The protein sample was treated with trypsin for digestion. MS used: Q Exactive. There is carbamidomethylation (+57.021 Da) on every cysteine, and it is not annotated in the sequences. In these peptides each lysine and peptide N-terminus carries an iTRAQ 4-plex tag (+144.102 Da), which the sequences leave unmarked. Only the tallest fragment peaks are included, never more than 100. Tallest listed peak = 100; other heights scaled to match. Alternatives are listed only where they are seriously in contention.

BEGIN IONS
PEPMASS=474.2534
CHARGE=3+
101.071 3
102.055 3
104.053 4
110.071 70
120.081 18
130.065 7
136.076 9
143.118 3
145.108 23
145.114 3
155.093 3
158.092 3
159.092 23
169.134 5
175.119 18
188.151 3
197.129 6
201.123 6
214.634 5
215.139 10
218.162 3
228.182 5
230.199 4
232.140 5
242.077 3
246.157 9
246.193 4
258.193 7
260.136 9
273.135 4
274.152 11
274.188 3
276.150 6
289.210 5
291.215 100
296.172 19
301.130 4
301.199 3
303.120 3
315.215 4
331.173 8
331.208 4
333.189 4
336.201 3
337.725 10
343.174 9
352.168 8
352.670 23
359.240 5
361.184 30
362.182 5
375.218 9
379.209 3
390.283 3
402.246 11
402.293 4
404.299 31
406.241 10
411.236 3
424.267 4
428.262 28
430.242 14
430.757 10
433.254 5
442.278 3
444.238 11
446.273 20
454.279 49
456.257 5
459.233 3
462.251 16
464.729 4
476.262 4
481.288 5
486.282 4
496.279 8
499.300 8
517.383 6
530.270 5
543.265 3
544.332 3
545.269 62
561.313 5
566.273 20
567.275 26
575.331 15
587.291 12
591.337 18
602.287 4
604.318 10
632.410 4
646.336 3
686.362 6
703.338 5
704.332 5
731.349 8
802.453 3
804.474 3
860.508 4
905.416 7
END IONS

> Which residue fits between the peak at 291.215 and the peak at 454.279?
gap=163.064; residue=tyrosine (Y); residue mass=163.063

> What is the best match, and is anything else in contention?
DAVDWVHYK
Certainty: very high, 99%

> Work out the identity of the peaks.
| m/z | ion |
|---|---|
| 291.215 | y1 |
| 110.071 | imm(H) |
| 545.269 | b4 |
| 454.279 | y2 |
| 159.092 | imm(W) |
| 145.108 | cleaved tag |
| 296.172 | y3²⁺ |
| 591.337 | y3 |
| 430.242 | b3 |
| 402.246 | a3 |
| 260.136 | b1 |
| 136.076 | imm(Y) |
| 331.173 | b2 |
| 731.349 | b5 |
| 232.140 | a1 |
| 274.188 | y1-NH3 |

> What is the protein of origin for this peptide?
Cytosolic purine 5'-nucleotidase (Nt5c2, Q3V1L4), residues 203 to 211.